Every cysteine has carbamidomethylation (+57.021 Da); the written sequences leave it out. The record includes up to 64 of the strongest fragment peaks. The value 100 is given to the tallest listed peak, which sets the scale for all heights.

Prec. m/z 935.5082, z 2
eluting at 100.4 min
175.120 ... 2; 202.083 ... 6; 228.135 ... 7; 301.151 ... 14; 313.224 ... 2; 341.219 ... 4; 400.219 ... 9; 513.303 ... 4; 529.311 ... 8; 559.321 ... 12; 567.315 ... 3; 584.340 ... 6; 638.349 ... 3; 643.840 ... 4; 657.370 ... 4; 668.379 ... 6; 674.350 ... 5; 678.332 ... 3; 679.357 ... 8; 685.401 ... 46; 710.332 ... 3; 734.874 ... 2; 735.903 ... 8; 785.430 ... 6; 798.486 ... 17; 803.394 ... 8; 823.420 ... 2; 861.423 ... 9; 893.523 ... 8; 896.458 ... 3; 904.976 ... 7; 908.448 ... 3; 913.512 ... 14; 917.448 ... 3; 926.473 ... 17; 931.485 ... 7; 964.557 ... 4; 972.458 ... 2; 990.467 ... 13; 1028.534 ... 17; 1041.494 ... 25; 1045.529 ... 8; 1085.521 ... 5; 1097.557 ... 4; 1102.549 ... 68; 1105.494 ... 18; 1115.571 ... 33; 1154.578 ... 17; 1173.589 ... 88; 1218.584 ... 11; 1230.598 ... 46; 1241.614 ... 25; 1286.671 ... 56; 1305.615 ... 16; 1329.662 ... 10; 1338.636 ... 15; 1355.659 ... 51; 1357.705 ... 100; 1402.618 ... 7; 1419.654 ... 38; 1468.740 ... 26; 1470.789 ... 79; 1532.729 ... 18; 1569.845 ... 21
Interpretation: SNVVIALAGNKEDLAAER [0.99]
Monoisotopic mass: 1868.9956 Da | Precursor error: +3.3 ppm | Matched intensity: 46% | Backbone bonds with an ion: 13 of 17 | Taxon: Toxoplasma gondii | Precursor neutral mass: 1869.002 Da | Order taken from the database: S1-N2, L14-E17
Fragment ions:
175.120 ... 2 [y(1)]; 202.083 ... 6 [b(2)]; 228.135 ... 7 [none]; 301.151 ... 14 [b(3)]; 313.224 ... 2 [none]; 341.219 ... 4 [none]; 400.219 ... 9 [b(4)]; 513.303 ... 4 [b(5)]; 529.311 ... 8 [none]; 559.321 ... 12 [y(5)]; 567.315 ... 3 [b(6)-NH3]; 584.340 ... 6 [b(6)]; 638.349 ... 3 [none]; 643.840 ... 4 [y(12)²⁺]; 657.370 ... 4 [none]; 668.379 ... 6 [none]; 674.350 ... 5 [y(6)]; 678.332 ... 3 [none]; 679.357 ... 8 [y(13)²⁺]; 685.401 ... 46 [none]; 710.332 ... 3 [none]; 734.874 ... 2 [none]; 735.903 ... 8 [y(14)²⁺]; 785.430 ... 6 [y(15)²⁺]; 798.486 ... 17 [none]; 803.394 ... 8 [y(7)]; 823.420 ... 2 [none]; 861.423 ... 9 [none]; 893.523 ... 8 [none]; 896.458 ... 3 [none]; 904.976 ... 7 [none]; 908.448 ... 3 [none]; 913.512 ... 14 [none]; 917.448 ... 3 [none]; 926.473 ... 17 [none]; 931.485 ... 7 [y(8)]; 964.557 ... 4 [none]; 972.458 ... 2 [none]; 990.467 ... 13 [none]; 1028.534 ... 17 [none]; 1041.494 ... 25 [none]; 1045.529 ... 8 [y(9)]; 1085.521 ... 5 [y(10)-NH3]; 1097.557 ... 4 [none]; 1102.549 ... 68 [y(10)]; 1105.494 ... 18 [none]; 1115.571 ... 33 [none]; 1154.578 ... 17 [none]; 1173.589 ... 88 [y(11)]; 1218.584 ... 11 [none]; 1230.598 ... 46 [none]; 1241.614 ... 25 [none]; 1286.671 ... 56 [y(12)]; 1305.615 ... 16 [none]; 1329.662 ... 10 [none]; 1338.636 ... 15 [none]; 1355.659 ... 51 [none]; 1357.705 ... 100 [y(13)]; 1402.618 ... 7 [none]; 1419.654 ... 38 [none]; 1468.740 ... 26 [none]; 1470.789 ... 79 [y(14)]; 1532.729 ... 18 [none]; 1569.845 ... 21 [none]

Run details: The study covers Homo sapiens and Toxoplasma gondii RH. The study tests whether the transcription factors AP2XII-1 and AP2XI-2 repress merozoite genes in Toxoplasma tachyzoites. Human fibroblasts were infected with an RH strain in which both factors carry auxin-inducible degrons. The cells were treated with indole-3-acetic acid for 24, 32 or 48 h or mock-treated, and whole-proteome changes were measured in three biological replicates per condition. Protein digestion was performed with trypsin. Spectrometer: Q Exactive HF.